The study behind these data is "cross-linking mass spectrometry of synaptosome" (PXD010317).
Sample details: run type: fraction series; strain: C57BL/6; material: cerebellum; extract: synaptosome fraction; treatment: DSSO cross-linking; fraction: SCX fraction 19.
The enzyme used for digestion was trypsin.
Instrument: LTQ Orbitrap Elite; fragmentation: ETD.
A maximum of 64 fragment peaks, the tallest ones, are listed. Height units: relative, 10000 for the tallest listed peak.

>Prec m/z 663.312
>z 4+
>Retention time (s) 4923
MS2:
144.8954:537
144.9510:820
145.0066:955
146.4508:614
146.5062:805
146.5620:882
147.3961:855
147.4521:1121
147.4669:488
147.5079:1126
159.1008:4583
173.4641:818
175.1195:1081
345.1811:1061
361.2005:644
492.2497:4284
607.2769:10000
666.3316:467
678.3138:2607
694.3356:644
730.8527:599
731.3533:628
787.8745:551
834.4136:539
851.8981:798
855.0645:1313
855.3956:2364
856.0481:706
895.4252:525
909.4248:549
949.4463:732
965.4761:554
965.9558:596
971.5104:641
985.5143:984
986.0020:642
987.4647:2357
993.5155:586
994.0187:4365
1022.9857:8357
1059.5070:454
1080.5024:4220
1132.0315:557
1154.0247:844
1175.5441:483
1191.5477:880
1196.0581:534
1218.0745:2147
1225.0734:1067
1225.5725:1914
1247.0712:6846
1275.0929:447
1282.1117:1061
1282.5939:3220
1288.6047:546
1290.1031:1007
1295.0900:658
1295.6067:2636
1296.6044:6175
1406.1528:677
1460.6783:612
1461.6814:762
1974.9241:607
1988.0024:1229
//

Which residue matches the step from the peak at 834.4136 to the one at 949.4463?
The spacing of 115.0327 matches aspartate (D), whose residue mass is 115.0269.

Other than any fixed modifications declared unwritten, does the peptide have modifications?
No, there is none to report.

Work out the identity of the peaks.
z1 at 159.1008, y1 at 175.1195, z2 at 345.1811, y2 at 361.2005, z3 at 492.2497, z4 at 607.2769, c12++ at 666.3316, z5 at 678.3138, y5 at 694.3356, c13++ at 730.8527, c13++ 13C at 731.3533, c14++ at 787.8745, z6 at 834.4136, c16++ at 851.8981, z22+++ at 855.0645, z22+++ 13C at 855.3956, z15++ at 895.4252, c17++ at 909.4248, z7 at 949.4463, c18++ at 987.4647, c19++ at 1022.9857, c20++ at 1080.5024, c21++ at 1154.0247, c11 at 1175.5441, z10 at 1191.5477, c22++ at 1247.0712, c13 at 1460.6783, c13 13C at 1461.6814

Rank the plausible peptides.
AEQMASVQNAQRENAGDRADFWR
Probability: 0.98

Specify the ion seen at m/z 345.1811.
The m/z 345.1811 peak is z2, meaning the last 2 residues (WR), charge 1+.

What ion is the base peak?
It is z4 at m/z 607.2769: the last 4 residues (DFWR), charge 1+.

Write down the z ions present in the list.
z1, z2, z3, z4, z5, z6, z7, z10, z15 and z22.